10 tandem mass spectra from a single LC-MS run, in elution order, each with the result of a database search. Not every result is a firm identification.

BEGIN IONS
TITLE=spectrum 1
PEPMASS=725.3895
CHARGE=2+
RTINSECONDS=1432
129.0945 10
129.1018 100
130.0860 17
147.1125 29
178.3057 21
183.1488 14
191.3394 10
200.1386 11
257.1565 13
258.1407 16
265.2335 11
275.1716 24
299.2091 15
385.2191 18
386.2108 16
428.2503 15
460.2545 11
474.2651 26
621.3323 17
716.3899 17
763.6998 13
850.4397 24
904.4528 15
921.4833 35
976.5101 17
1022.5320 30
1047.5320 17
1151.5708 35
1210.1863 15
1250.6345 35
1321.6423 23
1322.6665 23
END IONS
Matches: unknown

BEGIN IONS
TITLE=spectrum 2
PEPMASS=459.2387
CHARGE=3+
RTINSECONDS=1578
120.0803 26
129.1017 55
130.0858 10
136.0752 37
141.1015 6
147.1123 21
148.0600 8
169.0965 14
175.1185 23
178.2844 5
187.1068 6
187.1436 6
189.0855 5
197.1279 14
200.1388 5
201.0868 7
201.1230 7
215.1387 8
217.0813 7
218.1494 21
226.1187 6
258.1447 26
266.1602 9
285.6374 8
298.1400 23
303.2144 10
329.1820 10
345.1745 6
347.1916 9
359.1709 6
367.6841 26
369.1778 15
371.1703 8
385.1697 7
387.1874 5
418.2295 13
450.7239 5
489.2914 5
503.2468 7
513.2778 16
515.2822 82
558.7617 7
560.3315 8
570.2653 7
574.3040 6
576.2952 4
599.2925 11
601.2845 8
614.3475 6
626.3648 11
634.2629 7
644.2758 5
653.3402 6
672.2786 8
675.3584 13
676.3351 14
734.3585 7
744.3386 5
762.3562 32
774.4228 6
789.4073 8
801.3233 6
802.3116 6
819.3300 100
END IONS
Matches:
1) KHAN[+0.9840]FYVPAEAK - probable
Ion assignments: 147.11 y1, 218.15 y2, 347.19 y3, 418.23 y4, 515.28 y5, 258.14 y5^2+, 614.35 y6, 266.16 b2, 599.29 b5, 762.36 b6, 129.10 y1-18, 130.09 y1-17, 200.14 y2-18, 201.12 y2-17, 329.18 y3-18, 744.34 b6-18, 734.36 a6, 298.14 internal PAE, 369.18 internal PAEA, 120.08 imm. F, 136.08 imm. Y

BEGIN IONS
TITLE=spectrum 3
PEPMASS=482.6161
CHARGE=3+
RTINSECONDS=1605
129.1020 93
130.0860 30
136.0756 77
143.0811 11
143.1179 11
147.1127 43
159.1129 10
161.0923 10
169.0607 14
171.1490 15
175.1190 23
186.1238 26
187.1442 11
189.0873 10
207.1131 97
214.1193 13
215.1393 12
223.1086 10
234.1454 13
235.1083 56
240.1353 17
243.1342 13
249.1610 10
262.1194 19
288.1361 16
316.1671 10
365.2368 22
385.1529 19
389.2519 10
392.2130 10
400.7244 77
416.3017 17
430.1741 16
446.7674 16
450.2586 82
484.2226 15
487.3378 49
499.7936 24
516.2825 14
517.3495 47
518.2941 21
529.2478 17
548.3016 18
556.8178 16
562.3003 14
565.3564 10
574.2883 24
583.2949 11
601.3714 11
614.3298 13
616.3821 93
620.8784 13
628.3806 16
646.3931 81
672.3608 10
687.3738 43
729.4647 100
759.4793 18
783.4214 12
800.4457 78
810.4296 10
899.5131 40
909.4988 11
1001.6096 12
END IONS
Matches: none found

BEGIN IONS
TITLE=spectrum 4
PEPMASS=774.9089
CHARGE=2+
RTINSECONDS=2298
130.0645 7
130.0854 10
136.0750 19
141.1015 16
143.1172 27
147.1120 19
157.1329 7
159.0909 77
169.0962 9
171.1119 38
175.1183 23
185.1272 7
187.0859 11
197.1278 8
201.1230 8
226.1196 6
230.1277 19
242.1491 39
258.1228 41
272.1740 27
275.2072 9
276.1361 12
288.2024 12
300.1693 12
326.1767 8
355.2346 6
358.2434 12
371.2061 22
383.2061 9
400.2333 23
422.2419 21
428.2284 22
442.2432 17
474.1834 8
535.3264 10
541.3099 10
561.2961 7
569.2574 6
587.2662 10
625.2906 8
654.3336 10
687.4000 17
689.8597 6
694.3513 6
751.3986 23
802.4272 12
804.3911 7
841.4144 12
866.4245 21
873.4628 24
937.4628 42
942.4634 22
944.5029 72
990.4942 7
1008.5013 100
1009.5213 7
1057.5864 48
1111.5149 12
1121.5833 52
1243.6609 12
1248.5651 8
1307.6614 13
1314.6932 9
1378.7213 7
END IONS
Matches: unassigned

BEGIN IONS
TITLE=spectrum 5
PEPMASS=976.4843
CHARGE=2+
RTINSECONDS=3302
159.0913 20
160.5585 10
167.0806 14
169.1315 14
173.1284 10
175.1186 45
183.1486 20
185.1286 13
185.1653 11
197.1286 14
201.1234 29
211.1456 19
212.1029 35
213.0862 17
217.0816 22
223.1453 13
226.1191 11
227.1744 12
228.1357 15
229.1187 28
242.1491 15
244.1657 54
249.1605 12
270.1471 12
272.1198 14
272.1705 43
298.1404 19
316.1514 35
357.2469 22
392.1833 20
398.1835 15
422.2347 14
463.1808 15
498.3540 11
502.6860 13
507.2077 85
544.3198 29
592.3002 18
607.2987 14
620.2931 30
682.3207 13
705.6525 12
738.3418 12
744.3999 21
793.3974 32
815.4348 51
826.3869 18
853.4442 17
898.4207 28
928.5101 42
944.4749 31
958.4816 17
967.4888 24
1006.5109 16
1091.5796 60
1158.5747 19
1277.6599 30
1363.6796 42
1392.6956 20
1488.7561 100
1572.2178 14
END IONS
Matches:
1) TDVM[+15.9949]PNWYIAAEGLQAR at M+1 - probable
Ion assignments: 175.12 y1, 544.32 y5, 744.40 y7, 815.43 y8, 928.51 y9, 1091.58 y10, 1277.66 y11, 1488.76 y13, 217.08 b2, 316.15 b3, 463.18 b4, 298.14 b3-18, 398.18 internal PNW, 159.09 imm. W

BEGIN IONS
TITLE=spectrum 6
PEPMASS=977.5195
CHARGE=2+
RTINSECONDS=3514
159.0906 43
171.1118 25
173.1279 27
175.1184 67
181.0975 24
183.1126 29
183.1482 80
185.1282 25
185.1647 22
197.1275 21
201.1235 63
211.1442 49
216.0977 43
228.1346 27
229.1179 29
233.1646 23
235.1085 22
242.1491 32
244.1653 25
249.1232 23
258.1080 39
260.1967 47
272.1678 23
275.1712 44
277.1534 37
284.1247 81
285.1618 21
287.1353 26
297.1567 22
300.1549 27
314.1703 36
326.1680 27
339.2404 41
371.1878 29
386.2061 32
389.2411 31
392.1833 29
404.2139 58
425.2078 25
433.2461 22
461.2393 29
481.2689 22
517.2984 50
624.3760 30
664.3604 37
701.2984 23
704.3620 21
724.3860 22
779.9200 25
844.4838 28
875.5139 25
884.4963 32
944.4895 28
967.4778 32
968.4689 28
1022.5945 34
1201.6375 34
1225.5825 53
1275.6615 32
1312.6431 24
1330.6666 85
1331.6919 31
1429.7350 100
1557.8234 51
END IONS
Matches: no reliable match

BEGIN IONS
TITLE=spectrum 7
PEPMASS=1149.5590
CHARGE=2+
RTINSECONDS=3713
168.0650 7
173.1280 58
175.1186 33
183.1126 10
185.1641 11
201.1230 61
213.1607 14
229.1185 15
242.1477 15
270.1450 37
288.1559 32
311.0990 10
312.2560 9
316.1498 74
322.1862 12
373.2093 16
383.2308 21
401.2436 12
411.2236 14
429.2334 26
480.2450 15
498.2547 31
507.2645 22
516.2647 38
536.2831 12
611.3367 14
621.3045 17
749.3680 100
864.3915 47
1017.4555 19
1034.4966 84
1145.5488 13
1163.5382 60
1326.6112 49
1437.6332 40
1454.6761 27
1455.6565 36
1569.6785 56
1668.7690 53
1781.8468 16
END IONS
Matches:
1) SLSLDIVDQYEGLN[+0.9840]QNGQFR at M+1 - probable
Ion assignments: 175.12 y1, 322.19 y2, 507.26 y4, 621.30 y5, 749.37 y6, 864.39 y7, 1034.50 y9, 1163.54 y10, 1326.61 y11, 1454.68 y12, 1569.68 y13, 1668.77 y14, 1781.85 y15, 201.12 b2, 288.16 b3, 401.24 b4, 516.26 b5, 1017.46 y9-17, 1145.55 y10-18, 1437.63 y12-17, 183.11 b2-18, 270.15 b3-18, 383.23 b4-18, 498.25 b5-18, 611.34 b6-18, 173.13 a2, 185.16 internal IV-28, 213.16 internal IV, 229.12 internal LD, 316.15 internal SLD, 429.23 internal LSLD

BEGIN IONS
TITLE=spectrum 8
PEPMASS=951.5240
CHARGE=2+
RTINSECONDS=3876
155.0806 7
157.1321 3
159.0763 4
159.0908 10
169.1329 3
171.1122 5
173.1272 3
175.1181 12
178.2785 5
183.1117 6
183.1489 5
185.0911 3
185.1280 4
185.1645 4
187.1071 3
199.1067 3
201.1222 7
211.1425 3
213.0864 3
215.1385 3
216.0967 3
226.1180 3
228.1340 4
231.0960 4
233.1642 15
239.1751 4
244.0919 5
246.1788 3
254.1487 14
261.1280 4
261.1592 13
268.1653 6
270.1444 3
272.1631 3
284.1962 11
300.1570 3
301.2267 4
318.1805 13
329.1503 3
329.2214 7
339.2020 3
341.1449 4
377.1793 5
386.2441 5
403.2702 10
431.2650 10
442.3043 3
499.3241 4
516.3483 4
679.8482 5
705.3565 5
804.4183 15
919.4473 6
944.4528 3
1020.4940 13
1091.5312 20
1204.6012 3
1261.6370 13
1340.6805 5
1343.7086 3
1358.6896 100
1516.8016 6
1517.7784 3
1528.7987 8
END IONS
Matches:
1) LFLGLPGLATDVQTVSN[+0.9840]R - probable
Ion assignments: 175.12 y1, 377.18 y3, 705.36 y6, 804.42 y7, 919.45 y8, 1020.49 y9, 1091.53 y10, 1261.64 y12, 1358.69 y13, 679.85 y13^2+, 1528.80 y15, 261.16 b2, 431.27 b4, 1340.68 y13-18, 233.16 a2, 403.27 a4, 155.08 internal PG, 157.13 internal LA-28, 171.11 internal LG, 173.13 internal TV-28, 183.11 internal TV-18, 183.15 internal LP-28, 185.13 internal LA, 187.11 internal VS, 201.12 internal TV, 211.14 internal LP, 228.13 internal VQ, 268.17 internal GLP, 284.20 internal LGL, 318.18 internal FLG, 339.20 internal PGLA

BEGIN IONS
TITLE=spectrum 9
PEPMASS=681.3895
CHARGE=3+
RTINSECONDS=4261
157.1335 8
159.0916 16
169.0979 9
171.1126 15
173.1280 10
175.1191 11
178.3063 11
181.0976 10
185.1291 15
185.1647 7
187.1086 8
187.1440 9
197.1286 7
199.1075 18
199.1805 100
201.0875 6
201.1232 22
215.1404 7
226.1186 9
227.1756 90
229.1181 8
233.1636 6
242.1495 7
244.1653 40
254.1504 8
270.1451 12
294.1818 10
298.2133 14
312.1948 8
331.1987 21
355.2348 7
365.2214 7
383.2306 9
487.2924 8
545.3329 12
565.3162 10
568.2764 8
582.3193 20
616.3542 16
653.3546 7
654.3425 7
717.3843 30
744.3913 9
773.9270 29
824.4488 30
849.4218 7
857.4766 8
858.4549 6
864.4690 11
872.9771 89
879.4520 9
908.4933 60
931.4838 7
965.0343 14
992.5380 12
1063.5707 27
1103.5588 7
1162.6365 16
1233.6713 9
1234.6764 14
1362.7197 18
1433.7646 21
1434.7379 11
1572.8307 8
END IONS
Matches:
1) ILAPTLAEAVALLQEGVSPK, carrying a sodium ion in place of a proton (+21.982 Da) at an undetermined site - probable
Ion assignments: 244.17 y2, 331.20 y3, 487.29 y5, 879.45 y8, 992.54 y9, 1063.57 y10, 1162.64 y11, 1233.67 y12, 1362.72 y13, 1433.76 y14, 717.38 y14^2+, 773.93 y15^2+, 824.45 y16^2+, 872.98 y17^2+, 582.32 y17^3+, 908.49 y18^2+, 965.03 y19^2+, 227.18 b2, 298.21 b3, 864.47 y17-17^2+, 199.18 a2, 157.13 internal LA-28, 169.10 internal AP, 171.11 internal AV, 181.10 internal PT-18, 185.13 internal LA, 187.11 internal VS, 187.14 internal TL-28, 197.13 internal TL-18, 199.11 internal PT, 201.09 internal AE, 215.14 internal TL, 242.15 internal LQ, 270.15 internal APT, 355.23 internal LLQ, 383.23 internal LAPT

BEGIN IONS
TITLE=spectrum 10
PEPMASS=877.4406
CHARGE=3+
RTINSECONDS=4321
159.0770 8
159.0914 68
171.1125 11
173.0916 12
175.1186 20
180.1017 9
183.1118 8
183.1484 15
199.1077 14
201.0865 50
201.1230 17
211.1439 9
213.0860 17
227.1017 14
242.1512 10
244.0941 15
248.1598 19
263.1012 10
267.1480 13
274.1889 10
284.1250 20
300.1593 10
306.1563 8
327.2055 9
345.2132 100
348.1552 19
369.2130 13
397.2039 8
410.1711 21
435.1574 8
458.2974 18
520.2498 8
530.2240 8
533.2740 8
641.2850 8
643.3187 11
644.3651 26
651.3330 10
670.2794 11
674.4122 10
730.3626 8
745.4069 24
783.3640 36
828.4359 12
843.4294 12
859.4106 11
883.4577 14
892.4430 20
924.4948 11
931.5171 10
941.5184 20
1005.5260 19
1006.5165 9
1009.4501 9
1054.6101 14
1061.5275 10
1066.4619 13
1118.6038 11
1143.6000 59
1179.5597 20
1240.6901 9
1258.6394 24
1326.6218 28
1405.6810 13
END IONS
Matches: no confident match

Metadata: The proteins had been digested by trypsin. The experiment used Orbitrap Fusion Lumos as its mass spectrometer.